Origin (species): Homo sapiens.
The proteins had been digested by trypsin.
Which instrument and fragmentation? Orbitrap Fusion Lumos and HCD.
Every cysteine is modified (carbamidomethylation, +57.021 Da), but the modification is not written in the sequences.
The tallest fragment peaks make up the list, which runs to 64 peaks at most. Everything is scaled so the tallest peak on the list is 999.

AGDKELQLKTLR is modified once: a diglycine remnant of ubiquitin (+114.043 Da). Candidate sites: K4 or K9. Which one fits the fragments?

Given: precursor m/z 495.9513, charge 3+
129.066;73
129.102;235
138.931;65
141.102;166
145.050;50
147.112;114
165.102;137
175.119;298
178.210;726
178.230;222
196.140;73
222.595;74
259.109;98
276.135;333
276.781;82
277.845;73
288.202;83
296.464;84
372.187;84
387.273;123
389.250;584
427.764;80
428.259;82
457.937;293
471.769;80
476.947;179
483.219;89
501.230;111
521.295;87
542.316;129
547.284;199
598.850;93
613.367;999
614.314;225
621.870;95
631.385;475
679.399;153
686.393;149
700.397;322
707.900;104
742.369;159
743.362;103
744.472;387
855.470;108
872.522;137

With the modification on K9 there is a fit to b6 at 614.314, y4 at 631.385 and y5 at 744.472; with it on K4 there is not. The site is K9: AGDKELQLK[GG]TLR.

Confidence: almost certain
Matched peaks:
  613.367 y4-H2O
  389.250 y3
  631.385 y4
  744.472 y5
  175.119 y1
  614.314 b6
  742.369 b7
  679.399 y10++
  872.522 y6
  501.230 b5
  855.470 b8
  707.900 y11++
  621.870 y9++
  483.219 b5-H2O
  372.187 b4
  288.202 y2
  428.259 y6-NH3++
  427.764 y6-H2O++
  129.066 b2